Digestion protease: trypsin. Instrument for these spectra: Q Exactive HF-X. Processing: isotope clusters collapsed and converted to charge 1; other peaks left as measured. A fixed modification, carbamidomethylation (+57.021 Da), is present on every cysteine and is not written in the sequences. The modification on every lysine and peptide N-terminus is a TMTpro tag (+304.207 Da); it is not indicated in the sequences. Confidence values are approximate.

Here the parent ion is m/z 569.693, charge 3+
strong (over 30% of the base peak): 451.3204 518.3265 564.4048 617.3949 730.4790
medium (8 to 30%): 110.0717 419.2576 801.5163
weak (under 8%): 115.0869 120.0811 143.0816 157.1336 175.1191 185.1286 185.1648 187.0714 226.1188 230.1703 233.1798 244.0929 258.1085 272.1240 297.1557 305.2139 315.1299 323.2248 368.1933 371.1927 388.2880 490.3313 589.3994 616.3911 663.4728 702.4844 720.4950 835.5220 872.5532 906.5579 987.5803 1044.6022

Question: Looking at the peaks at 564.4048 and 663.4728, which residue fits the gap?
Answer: Measured gap 99.0680 versus residue mass 99.0684: a match to valine (V).

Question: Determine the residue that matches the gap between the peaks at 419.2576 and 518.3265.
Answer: With a residue mass of 99.0684, valine (V) matches the gap of 99.0689.

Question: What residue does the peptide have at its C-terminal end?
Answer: Lysine [K].

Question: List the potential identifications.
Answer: NVVIAADGVLK
Estimated confidence: confident
Also possible: n/a

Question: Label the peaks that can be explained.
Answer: 617.3949: b3 | 730.4790: b4 | 564.4048: y2 | 518.3265: b2 | 451.3204: y1 | 801.5163: b5 | 419.2576: b1 | 1044.6022: b8 | 720.4950: y4 | 143.0816: int(AA) | 305.2139: whole tag | 490.3313: a2 | 258.1085: int(AAD) | 244.0929: int(ADG) | 185.1286: int(IA) | 872.5532: b6 | 987.5803: b7 | 835.5220: y5 | 589.3994: a3 | 315.1299: int(AADG) | 371.1927: int(IAAD) | 663.4728: y3 | 115.0869: int(AA-CO) | 187.0714: int(AD) | 702.4844: y4-H2O | 157.1336: int(IA-CO) | 906.5579: y6 | 272.1240: int(DGV)

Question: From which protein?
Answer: Mitogen-activated protein kinase kinase kinase 20 (MAP3K20, Q9NYL2), residues 138 to 148.

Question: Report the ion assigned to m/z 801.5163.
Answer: At m/z 801.5163: b5, corresponding to the first 5 residues (NVVIA), charge 1+.

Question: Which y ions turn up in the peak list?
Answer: y1, y2, y3, y4, y5 and y6.

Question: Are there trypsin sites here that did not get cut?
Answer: None present.